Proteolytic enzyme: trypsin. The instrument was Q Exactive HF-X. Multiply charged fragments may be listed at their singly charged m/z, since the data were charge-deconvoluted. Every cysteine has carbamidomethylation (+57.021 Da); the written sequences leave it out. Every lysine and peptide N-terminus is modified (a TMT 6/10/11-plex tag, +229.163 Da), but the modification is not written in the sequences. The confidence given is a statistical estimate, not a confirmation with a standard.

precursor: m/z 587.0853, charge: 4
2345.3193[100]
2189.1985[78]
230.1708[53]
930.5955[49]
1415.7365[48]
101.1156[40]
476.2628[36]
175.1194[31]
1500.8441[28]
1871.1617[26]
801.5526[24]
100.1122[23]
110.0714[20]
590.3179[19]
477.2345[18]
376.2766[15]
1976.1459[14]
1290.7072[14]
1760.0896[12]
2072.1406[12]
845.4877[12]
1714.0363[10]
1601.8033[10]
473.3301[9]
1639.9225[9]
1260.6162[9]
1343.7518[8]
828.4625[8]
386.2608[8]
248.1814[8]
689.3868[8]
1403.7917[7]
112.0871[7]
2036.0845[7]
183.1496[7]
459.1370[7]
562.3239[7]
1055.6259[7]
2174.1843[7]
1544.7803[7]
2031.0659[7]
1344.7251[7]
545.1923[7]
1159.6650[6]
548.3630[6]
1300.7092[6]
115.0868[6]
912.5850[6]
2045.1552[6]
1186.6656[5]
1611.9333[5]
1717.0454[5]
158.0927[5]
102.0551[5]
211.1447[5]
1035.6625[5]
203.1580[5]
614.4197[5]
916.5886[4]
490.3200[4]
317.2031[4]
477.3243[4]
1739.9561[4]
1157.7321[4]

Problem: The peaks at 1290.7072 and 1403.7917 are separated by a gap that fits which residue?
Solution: The peaks are 113.0845 apart, matching leucine or isoleucine (L/I) with residue mass 113.0841.

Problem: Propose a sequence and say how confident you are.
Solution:
* SCLVRPLMNDEGLKVR - confident, 99%

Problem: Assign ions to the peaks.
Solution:
E immonium: 102.0551
R-NH3 immonium: 112.0871
y1-NH3: 158.0927
y1: 175.1194
intact tag: 230.1708
b1: 317.2031
b2: 477.2345
a3: 562.3239
b3: 590.3179
y3-NH3: 614.4197
b4: 689.3868
y5: 801.5526
b5-NH3: 828.4625
b5: 845.4877
y6-H2O: 912.5850
y6: 930.5955
b7: 1055.6259
y8: 1159.6650
b8: 1186.6656
y9: 1290.7072
b9: 1300.7092
y10: 1403.7917
b10: 1415.7365
y11: 1500.8441
b11: 1544.7803
b12: 1601.8033
y12-NH3: 1639.9225
b14: 2072.1406
parent: 2345.3193

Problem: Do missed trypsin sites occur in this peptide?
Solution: 1 missed, following K14.

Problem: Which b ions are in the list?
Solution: b1, b2, b3, b4, b5, b7, b8, b9, b10, b11, b12 and b14.

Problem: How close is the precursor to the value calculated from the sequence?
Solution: With a calculated m/z of 587.0854, the error comes to -0.2 ppm.